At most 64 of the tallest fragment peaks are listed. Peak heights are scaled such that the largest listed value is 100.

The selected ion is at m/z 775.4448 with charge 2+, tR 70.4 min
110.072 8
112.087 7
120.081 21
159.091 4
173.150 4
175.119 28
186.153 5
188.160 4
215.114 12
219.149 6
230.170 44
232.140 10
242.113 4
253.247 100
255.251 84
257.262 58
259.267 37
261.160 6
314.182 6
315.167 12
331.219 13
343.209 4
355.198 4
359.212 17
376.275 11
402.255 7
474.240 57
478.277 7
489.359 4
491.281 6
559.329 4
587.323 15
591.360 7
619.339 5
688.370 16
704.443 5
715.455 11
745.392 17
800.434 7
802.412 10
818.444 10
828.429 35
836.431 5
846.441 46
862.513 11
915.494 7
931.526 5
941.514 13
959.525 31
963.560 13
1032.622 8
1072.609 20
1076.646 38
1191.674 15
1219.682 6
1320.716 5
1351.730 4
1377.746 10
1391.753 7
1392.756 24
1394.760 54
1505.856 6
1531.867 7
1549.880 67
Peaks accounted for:
175.12: y1
232.14: y2
478.28: y4
591.36: y5
704.44: y6
862.51: y8
963.56: y9
1076.65: y10
1191.67: y11
359.21: b1
474.24: b2
587.32: b3
688.37: b4
745.39: b5
846.44: b6
959.53: b7
1072.61: b8
1219.68: b9
215.11: y2-NH3
314.18: y3-NH3
828.43: b6-H2O
941.51: b7-H2O
331.22: a1
559.33: a3
818.44: a6
931.53: a7
1549.88: precursor
261.16: internal-LF
112.09: imm R-NH3
120.08: imm F
230.17: intact tag
Best match: [+229.1629]-EDLTGTILFVGR, firm
Chemical formula: C67[13C]4H117N16[15N]O21 | Monoisotopic mass: 1548.8714 Da | Precursor error: +2.3 ppm | Share of listed intensity explained: 53% | Protein: Serpin domain-containing protein (KIW84_051541, A0A9D4WMC9) | Organism: Pisum sativum | Neutral mass: 1548.875 Da

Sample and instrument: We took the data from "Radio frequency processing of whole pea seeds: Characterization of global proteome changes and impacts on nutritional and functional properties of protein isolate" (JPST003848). The sample is from Lathyrus oleraceus subsp. oleraceus. The sample: material: seed protein isolate. Protease used: trypsin. Note that the instrument was Q Exactive.